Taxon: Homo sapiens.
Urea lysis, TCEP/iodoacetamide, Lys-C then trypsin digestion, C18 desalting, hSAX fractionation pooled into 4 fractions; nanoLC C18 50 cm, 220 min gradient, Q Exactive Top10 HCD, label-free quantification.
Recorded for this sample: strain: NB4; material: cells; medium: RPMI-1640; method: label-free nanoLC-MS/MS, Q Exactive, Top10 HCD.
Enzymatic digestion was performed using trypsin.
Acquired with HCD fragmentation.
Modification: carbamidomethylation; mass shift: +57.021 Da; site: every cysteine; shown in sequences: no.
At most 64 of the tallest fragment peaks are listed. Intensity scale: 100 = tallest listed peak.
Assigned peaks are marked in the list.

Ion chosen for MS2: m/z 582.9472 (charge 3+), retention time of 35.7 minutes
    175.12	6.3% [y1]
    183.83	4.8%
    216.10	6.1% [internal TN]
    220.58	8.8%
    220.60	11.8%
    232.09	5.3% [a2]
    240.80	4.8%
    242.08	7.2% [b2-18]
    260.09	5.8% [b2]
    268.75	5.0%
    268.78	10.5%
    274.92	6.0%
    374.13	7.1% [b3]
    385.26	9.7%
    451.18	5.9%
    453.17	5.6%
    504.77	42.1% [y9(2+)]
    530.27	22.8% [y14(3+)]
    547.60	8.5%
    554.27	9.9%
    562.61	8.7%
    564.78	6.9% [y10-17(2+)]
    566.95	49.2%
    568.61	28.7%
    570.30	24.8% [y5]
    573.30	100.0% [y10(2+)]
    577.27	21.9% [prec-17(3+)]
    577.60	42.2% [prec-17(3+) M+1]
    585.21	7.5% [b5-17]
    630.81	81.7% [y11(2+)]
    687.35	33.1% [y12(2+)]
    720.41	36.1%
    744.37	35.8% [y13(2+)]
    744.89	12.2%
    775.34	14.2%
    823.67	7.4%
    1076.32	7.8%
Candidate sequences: {"(+43.01)-DTNIDHGQPRPPSNR": "99%"}
Precursor error: +0.2 ppm
Organism: Homo sapiens